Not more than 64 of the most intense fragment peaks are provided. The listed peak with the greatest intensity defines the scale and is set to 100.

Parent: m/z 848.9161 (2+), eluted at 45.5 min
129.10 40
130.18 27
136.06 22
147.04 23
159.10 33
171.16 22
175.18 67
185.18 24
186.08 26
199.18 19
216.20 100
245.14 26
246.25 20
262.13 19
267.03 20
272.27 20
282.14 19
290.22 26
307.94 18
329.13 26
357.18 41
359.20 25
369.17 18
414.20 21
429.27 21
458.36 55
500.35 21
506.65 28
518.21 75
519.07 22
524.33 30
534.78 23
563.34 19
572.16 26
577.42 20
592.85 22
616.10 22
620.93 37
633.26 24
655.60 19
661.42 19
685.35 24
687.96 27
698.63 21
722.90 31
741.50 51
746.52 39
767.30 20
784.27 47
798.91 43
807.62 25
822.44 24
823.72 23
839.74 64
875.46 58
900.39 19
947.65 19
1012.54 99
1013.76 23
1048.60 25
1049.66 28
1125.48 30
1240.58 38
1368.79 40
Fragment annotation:
y1	175.18
y2	262.13
y5	518.21
y6	633.26
y7	746.52
y8	875.46
y9	1012.54
y10	1125.48
y10(2+)	563.34
y11	1240.58
y11(2+)	620.93
y13	1368.79
y14(2+)	741.50
b2	216.20
b3	329.13
b6	572.16
b7	685.35
b8	822.44
y2-NH3	245.14
y5-H2O	500.35
b2-NH3	199.18
b4-NH3	369.17
a5 or y8-H2O(2+)	429.27
precursor-H2O(2+)	839.74
y5 13C	519.07
Putative peptide: SQLGADIHEIDNAASR
ID confidence: very high
Elemental formula: C69H113N23O27
Calculated monoisotopic mass: 1695.8176 Da
Precursor error: +0.0 ppm
Matched intensity: 49%
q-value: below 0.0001
Protein: Fatty acid synthase (MSMEI_4637, I7GCU8)
Protein positions: 689-704

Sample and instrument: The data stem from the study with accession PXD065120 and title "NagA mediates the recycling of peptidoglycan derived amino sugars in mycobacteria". Species of origin: Mycolicibacterium smegmatis. Recorded for this sample: material: whole cells; medium: Middlebrook 7H9; time: mid-exponential phase (OD600 0.8); genotype: nagA deletion mutant. The proteins had been digested by trypsin. The mass spectrometer used for acquisition was Orbitrap Fusion. Fragment tolerance: 0.5 m/z.